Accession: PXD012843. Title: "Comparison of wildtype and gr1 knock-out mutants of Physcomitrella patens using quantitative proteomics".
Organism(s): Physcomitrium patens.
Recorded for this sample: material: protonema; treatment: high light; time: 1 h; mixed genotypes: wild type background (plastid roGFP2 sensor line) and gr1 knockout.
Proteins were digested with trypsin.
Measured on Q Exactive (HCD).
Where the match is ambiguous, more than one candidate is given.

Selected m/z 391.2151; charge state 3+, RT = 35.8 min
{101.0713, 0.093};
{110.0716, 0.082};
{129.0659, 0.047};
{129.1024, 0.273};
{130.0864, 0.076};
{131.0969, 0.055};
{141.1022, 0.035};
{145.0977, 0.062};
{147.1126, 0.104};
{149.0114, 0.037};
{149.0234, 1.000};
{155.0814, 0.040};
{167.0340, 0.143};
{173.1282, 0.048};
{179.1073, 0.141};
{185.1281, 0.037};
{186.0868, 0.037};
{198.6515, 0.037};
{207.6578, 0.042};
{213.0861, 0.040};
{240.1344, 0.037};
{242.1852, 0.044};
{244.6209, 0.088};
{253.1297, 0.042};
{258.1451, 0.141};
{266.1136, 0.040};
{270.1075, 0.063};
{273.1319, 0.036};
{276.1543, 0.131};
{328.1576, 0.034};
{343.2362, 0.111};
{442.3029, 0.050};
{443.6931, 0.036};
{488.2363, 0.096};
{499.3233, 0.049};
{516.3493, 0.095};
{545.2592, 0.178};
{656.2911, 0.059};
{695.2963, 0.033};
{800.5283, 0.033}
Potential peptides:
  KITVGQGPDEK (confident, 99%)
Modified residues: none; Formula: C50H86N14O18; Calculated mass: 1170.6245 Da; Share of listed intensity explained: 43%; Source protein: Formate--tetrahydrofolate ligase (LOC112292359, A9TG75); Location: 241-251; Organism: Physcomitrium patens; Stretches of unproven order: K1-I2, P8-D9
Peak identities:
101.0713,imm. Q
129.1024,y(1)-18
130.0864,y(1)-17
147.1126,y(1)
242.1852,b(2)
244.6209,y(4)^2
258.1451,y(2)-18
270.1075,int(GPD)
273.1319,y(5)^2
276.1543,y(2)
328.1576,y(6)-18^2
343.2362,b(3)
442.3029,b(4)
488.2363,y(4)
499.3233,b(5)
545.2592,y(5)
656.2911,y(6)-17